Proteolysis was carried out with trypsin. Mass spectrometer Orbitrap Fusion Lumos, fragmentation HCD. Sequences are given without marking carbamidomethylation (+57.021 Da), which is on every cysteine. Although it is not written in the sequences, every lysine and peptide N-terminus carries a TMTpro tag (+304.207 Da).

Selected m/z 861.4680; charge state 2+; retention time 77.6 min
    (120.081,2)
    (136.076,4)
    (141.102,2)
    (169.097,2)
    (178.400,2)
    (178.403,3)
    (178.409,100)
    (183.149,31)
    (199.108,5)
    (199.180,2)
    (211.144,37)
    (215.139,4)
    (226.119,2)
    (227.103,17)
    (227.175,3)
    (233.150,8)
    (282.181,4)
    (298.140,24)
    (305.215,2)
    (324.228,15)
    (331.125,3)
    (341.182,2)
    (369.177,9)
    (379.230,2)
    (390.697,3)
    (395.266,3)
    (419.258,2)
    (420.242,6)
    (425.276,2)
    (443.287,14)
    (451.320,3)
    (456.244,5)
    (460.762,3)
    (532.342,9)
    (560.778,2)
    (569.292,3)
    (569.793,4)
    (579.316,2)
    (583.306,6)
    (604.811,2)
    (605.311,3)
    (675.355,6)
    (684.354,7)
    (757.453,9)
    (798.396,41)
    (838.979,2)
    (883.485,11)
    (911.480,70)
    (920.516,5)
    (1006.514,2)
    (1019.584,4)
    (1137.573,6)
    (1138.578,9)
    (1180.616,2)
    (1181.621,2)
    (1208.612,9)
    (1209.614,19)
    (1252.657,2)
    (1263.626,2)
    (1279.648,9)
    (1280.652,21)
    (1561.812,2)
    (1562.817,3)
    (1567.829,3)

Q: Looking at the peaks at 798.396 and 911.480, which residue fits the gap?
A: Gap of 113.084 observed, consistent with residue mass 113.084 for leucine or isoleucine (L/I).

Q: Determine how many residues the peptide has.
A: Its length is 13 residues.

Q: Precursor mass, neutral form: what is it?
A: Using (m/z − 1.00728) × 2, the mass is 1720.921 Da.

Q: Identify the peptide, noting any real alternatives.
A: DYTNLPEAAPLLT
Estimated confidence: almost certain, 99%

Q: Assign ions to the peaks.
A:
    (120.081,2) unassigned
    (136.076,4) imm. Y
    (141.102,2) unassigned
    (169.097,2) unassigned
    (178.400,2) unassigned
    (178.403,3) unassigned
    (178.409,100) unassigned
    (183.149,31) unassigned
    (199.108,5) unassigned
    (199.180,2) unassigned
    (211.144,37) unassigned
    (215.139,4) y2-18
    (226.119,2) unassigned
    (227.103,17) unassigned
    (227.175,3) unassigned
    (233.150,8) y2
    (282.181,4) internal-APL
    (298.140,24) internal-PEA
    (305.215,2) intact tag
    (324.228,15) internal-PLL
    (331.125,3) unassigned
    (341.182,2) unassigned
    (369.177,9) internal-PEAA
    (379.230,2) unassigned
    (390.697,3) unassigned
    (395.266,3) internal-APLL
    (419.258,2) unassigned
    (420.242,6) b1
    (425.276,2) y4-18
    (443.287,14) y4
    (451.320,3) unassigned
    (456.244,5) unassigned
    (460.762,3) unassigned
    (532.342,9) unassigned
    (560.778,2) unassigned
    (569.292,3) unassigned
    (569.793,4) unassigned
    (579.316,2) internal-PEAAPL
    (583.306,6) b2
    (604.811,2) unassigned
    (605.311,3) unassigned
    (675.355,6) unassigned
    (684.354,7) b3
    (757.453,9) unassigned
    (798.396,41) b4
    (838.979,2) unassigned
    (883.485,11) a5
    (911.480,70) b5
    (920.516,5) unassigned
    (1006.514,2) unassigned
    (1019.584,4) unassigned
    (1137.573,6) b7
    (1138.578,9) b7 iso1
    (1180.616,2) a8
    (1181.621,2) a8 iso1
    (1208.612,9) b8
    (1209.614,19) unassigned
    (1252.657,2) unassigned
    (1263.626,2) unassigned
    (1279.648,9) b9
    (1280.652,21) unassigned
    (1561.812,2) unassigned
    (1562.817,3) unassigned
    (1567.829,3) unassigned

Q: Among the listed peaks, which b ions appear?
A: b1, b2, b3, b4, b5, b7, b8 and b9.

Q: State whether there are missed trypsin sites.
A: The peptide contains none.